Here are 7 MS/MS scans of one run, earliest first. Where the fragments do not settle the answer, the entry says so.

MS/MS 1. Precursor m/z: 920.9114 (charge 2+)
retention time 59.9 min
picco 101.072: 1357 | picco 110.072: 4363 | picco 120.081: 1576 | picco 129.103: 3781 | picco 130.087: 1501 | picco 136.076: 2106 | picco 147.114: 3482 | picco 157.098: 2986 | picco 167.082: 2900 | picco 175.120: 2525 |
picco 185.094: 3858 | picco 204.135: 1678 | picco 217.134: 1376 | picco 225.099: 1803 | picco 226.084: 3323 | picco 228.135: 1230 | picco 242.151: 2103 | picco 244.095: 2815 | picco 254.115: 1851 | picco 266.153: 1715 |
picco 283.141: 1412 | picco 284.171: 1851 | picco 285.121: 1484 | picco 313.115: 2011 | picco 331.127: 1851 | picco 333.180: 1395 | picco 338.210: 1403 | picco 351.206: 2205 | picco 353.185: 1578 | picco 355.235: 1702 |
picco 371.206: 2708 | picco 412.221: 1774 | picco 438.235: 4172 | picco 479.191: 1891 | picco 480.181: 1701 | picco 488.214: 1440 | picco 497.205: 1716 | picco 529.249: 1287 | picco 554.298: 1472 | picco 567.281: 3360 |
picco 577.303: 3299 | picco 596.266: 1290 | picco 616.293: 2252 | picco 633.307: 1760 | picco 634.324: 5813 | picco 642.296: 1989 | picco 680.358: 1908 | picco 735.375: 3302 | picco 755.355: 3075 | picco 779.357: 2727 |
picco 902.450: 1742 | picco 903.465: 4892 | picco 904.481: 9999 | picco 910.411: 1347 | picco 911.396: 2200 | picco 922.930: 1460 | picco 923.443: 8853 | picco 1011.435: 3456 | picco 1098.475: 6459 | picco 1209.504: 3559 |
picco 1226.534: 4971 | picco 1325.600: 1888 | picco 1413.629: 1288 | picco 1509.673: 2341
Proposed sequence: ENSPSVQSTMYNMSHK with an M+1 precursor
How sure: 99%
Calculated monoisotopic mass: 1838.7927 Da; Source protein: Uricase (CAALFM_C200180CA, Q5ACV3); Protein positions: 228-243
Explained peaks:
| m/z | ion |
|---|---|
| 1098.475 | y9 |
| 1226.534 | y10 |
| 110.072 | imm(H) |
| 129.103 | y1-H2O |
| 1209.504 | y10-NH3 |
| 147.114 | y1 |
| 1011.435 | y8 |
| 226.084 | b2-H2O |
| 755.355 | y13^2 |
| 244.095 | b2 |
| 779.357 | y6 |
| 371.206 | y3 |
| 1509.673 | y13 |
| 616.293 | y5 |
| 911.396 | p-H2O^2 |
| 136.076 | imm(Y) |
| 313.115 | b3-H2O |
| 1325.600 | y11 |
| 284.171 | y2 |
| 331.127 | b3 |
| 412.221 | int PSVQ |
| 497.205 | b5-H2O |
| 130.087 | y1-NH3 |
| 101.072 | imm(Q) |
| 910.411 | y7 |
| 596.266 | b6-H2O |

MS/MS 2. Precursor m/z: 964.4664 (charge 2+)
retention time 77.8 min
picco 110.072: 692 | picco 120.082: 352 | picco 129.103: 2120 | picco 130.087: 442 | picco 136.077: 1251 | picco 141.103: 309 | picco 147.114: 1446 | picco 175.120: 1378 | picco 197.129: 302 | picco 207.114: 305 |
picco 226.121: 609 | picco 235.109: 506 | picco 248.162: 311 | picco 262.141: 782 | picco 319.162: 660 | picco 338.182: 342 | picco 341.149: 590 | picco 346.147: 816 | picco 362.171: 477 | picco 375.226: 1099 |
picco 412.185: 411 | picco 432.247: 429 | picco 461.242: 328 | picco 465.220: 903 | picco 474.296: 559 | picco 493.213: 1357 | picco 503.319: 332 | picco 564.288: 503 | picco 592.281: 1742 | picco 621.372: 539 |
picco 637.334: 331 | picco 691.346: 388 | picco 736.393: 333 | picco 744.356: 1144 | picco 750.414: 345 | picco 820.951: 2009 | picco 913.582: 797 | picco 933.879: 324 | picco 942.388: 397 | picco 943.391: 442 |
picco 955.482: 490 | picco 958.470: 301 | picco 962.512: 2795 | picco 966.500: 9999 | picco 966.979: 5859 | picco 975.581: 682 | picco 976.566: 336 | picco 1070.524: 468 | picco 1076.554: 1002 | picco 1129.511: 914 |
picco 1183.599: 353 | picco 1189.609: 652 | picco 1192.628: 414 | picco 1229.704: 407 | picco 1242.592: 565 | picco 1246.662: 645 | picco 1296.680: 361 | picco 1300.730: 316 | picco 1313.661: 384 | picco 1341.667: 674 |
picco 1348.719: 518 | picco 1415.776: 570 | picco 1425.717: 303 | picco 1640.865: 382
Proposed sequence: YATDETGLNPGSGVYLNR with an M+1 precursor
How sure: 75%
Explained peaks:
| m/z | ion |
|---|---|
| 962.512 | y9 |
| 175.120 | y1 |
| 136.077 | imm(Y) |
| 1076.554 | y10 |
| 1246.662 | y12 |
| 235.109 | b2 |
| 207.114 | a2 |

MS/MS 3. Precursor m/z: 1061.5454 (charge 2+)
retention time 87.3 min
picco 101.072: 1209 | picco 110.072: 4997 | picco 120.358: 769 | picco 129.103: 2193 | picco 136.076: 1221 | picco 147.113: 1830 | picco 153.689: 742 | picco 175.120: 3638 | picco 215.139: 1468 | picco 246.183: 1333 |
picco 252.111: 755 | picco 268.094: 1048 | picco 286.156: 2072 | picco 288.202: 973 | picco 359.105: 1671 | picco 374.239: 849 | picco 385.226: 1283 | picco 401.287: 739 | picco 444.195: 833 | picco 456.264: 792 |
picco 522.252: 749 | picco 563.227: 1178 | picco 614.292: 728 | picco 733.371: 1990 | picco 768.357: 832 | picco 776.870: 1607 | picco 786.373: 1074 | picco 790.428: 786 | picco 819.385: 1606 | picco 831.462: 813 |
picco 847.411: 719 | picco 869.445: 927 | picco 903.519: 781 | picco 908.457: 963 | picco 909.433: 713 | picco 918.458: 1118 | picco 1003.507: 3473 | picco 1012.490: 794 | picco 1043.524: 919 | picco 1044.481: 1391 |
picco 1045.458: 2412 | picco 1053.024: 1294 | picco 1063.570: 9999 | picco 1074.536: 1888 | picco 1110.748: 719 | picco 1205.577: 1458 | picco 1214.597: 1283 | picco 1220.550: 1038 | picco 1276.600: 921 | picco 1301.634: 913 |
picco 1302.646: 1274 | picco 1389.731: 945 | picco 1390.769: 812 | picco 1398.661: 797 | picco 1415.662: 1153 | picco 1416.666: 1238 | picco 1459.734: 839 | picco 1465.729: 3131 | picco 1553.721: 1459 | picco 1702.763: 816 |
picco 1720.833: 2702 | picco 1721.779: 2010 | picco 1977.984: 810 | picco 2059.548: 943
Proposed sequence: VWVALHNSPDEQIETLNR with an M+1 precursor
How sure: 70%
Close rivals: VWVALHN(+0.98)SPDEQIETLNR - 20%
Source protein: Mitochondrial intermediate peptidase (OCT1, Q59RK9); Protein positions: 302-319
Explained peaks for the leading candidate:
| m/z | ion |
|---|---|
| 110.072 | imm(H) |
| 175.120 | y1 |
| 286.156 | b2 |
| 776.870 | y13^2 |
| 385.226 | b3 |
| 1214.597 | y10 |
| 1302.646 | y11 13C |
| 1416.666 | y12 13C |
| 101.072 | imm(Q) |
| 1415.662 | y12 |
| 918.458 | y16^2 |
| 908.457 | b16-NH3^2 |
| 1301.634 | y11 |
| 768.357 | y13-NH3^2 |
| 1398.661 | y12-NH3 |
| 456.264 | b4 |

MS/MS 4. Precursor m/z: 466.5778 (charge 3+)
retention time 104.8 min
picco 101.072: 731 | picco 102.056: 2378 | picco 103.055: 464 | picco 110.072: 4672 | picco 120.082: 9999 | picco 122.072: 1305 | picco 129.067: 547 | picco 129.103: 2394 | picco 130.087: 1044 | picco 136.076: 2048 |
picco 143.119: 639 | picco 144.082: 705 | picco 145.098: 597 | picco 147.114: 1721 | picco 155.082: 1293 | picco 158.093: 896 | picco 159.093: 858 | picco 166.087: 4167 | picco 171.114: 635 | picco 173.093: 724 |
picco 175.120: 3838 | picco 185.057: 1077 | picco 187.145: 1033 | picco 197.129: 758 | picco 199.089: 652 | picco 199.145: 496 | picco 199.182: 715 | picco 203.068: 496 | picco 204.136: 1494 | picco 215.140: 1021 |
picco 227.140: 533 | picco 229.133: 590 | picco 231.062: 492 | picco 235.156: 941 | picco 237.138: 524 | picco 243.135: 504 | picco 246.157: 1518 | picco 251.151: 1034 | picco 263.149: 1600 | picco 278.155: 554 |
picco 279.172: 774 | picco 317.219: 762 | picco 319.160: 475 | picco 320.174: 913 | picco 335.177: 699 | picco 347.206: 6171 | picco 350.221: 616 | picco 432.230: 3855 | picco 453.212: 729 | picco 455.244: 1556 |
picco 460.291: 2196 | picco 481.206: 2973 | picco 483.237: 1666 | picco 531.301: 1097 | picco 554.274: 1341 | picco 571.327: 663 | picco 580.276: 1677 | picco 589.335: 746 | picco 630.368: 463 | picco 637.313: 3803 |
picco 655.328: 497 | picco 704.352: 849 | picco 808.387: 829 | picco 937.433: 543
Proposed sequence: DDLHVLDELTAR with an M+1 precursor
How sure: 99%
Calculated monoisotopic mass: 1395.6994 Da; Source protein: Rho family GTPase (RAC1, A0A1D8PDV5); Protein positions: 122-133
Explained peaks:
| m/z | ion |
|---|---|
| 347.206 | y3 |
| 110.072 | imm(H) |
| 175.120 | y1 |
| 481.206 | b4 |
| 102.056 | imm(E) |
| 460.291 | y4 |
| 580.276 | b5 |
| 246.157 | y2 |
| 158.093 | y1-NH3 |
| 808.387 | b7 |
| 589.335 | y5 |
| 453.212 | a4 |
| 571.327 | y5-H2O |
| 350.221 | int LHV |
| 229.133 | y2-NH3 |
| 937.433 | b8 |
| 203.068 | a2 |
| 231.062 | b2 |

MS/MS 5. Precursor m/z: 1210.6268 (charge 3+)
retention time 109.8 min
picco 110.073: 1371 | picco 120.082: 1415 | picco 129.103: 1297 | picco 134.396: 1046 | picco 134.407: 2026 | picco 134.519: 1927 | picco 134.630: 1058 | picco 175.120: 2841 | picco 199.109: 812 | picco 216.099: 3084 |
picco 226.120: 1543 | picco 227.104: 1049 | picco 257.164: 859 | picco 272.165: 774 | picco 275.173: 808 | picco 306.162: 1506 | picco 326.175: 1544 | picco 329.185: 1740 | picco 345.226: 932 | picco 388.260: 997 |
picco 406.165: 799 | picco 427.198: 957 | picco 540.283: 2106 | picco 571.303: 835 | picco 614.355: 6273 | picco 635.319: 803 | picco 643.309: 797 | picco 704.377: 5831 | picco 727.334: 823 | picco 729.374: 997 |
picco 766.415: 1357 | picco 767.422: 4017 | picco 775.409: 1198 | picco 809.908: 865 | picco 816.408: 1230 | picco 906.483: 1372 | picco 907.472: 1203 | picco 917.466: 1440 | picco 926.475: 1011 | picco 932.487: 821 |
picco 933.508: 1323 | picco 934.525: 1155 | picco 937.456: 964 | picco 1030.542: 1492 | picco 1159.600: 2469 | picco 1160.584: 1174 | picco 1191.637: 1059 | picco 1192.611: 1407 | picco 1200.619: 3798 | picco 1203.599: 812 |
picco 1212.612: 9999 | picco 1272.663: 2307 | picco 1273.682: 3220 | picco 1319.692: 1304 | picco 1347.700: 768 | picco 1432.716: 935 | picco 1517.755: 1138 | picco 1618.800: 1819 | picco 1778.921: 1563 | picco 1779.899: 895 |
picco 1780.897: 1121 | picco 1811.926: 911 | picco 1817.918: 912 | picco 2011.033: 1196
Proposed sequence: SQLANETKPFNSSITPTPQSNIIEITSDPEIQK with an M+2 precursor
How sure: 90%
Calculated monoisotopic mass: 3626.8316 Da; Source protein: Iron-sulfur assembly protein 1 (ISA1, Q5AC29); Protein positions: 92-124
Explained peaks:
| m/z | ion |
|---|---|
| 1212.612 | b11-H2O |
| 614.355 | y5 |
| 216.099 | b2 |
| 1159.600 | y10 |
| 1272.663 | y11 |
| 540.283 | int PQSNI |
| 1618.800 | b15 |
| 329.185 | b3 |
| 1030.542 | y9 |
| 917.466 | y8 |
| 120.082 | imm(F) |
| 906.483 | y16^2 |
| 129.103 | y1-H2O |
| 816.408 | y7 |
| 1517.755 | b14 |
| 388.260 | y3 |
| 729.374 | y6 |
| 427.198 | int PQSN |
| 1811.926 | y16 |
| 809.908 | b15^2 |
| 257.164 | y2-H2O |
| 571.303 | y10-H2O^2 |
| 727.334 | b7-NH3 |
| 275.173 | y2 |
| 643.309 | b6 |
| 1347.700 | b25-NH3^2 |

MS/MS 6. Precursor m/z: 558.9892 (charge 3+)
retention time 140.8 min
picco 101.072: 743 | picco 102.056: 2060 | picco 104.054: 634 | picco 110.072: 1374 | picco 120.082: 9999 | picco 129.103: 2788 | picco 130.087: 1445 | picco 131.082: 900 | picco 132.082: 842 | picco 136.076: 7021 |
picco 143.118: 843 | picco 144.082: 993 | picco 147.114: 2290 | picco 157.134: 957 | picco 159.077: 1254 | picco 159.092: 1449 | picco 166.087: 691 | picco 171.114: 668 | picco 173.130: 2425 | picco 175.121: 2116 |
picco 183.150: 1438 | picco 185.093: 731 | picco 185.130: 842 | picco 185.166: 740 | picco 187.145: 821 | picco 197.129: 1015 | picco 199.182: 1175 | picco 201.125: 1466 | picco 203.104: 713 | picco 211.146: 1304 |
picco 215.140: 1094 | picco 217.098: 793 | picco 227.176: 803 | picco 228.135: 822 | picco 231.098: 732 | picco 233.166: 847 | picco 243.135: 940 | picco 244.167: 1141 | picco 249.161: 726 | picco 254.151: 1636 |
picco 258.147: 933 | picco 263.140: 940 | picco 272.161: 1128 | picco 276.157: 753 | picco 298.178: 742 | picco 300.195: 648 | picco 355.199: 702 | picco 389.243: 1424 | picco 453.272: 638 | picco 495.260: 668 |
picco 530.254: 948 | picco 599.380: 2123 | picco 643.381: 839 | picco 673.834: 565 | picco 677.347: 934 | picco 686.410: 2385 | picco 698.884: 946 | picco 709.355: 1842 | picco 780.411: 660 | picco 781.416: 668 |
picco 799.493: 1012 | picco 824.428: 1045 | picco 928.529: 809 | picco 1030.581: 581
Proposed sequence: ASLASTITELSPILEK with an M+2 precursor
How sure: 99%
Calculated monoisotopic mass: 1671.9295 Da; Source protein: Protein phosphatase 2A structural subunit (TPD3, Q5ADN1); Protein positions: 360-375
Explained peaks:
| m/z | ion |
|---|---|
| 129.103 | y1-H2O |
| 686.410 | y6 |
| 147.114 | y1 |
| 599.380 | y5 |
| 102.056 | imm(E) |
| 254.151 | b3-H2O |
| 130.087 | y1-NH3 |
| 389.243 | y3 |
| 159.077 | b2 |
| 244.167 | a3 |
| 272.161 | b3 |
| 799.493 | y7 |
| 258.147 | y2-H2O |
| 131.082 | a2 |
| 928.529 | y8 |
| 276.157 | y2 |
| 298.178 | int LSP |
| 300.195 | y5^2 |
| 453.272 | int PILE |

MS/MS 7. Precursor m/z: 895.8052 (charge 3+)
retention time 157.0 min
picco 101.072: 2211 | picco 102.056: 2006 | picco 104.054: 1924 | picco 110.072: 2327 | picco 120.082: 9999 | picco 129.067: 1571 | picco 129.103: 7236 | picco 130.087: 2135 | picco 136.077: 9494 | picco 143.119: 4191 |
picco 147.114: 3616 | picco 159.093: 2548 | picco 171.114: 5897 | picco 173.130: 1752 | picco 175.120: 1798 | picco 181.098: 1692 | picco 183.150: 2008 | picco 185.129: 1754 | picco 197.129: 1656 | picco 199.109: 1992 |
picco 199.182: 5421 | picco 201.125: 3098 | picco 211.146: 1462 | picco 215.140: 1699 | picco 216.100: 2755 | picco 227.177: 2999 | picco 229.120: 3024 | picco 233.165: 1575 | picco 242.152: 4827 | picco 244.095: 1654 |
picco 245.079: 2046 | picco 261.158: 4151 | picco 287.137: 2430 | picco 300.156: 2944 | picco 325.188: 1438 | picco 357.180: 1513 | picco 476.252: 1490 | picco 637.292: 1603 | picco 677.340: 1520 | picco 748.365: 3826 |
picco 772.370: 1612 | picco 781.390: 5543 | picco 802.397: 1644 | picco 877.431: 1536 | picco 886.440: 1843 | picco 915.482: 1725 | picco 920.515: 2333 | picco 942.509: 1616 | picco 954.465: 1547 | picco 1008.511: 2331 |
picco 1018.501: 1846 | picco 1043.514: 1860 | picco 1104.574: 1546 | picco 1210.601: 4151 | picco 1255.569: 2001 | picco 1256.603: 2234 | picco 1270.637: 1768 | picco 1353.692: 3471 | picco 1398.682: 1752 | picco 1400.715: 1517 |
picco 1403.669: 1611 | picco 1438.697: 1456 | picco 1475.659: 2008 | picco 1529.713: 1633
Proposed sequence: LITSSGLQDIAMTPTFLFSNANTNK with an M+1 precursor
How sure: 90%
Calculated monoisotopic mass: 2683.3527 Da; Source protein: EngB-type G domain-containing protein (CAALFM_C111560CA, A0A1D8PF73); Protein positions: 317-341
Explained peaks:
| m/z | ion |
|---|---|
| 120.082 | imm(F) |
| 129.103 | y1-H2O |
| 199.182 | a2 |
| 261.158 | y2 |
| 748.365 | y7 |
| 147.114 | y1 |
| 1353.692 | y12 |
| 227.177 | b2 |
| 300.156 | int DIA |
| 287.137 | int ANT |
| 1008.511 | y9 |
| 101.072 | imm(Q) |
| 130.087 | y1-NH3 |
| 104.054 | imm(M) |
| 915.482 | b9 |
| 877.431 | y8-H2O |
| 677.340 | y12^2 |
| 357.180 | int LQD |
| 476.252 | y4 |

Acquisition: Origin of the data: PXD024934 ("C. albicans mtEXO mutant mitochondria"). Source organism: Candida albicans. The study examines how loss of the main mitochondrial RNA-degrading complex (mtEXO) changes the mitochondrial proteome of Candida albicans. Proteins from mitochondria isolated from mutant and control strains were compared by LC-MS/MS. Recorded for this sample: material: isolated mitochondria; extract: FASP trypsin digest. Enzyme: trypsin. Spectra from LTQ Orbitrap Elite, fragmentation method HCD.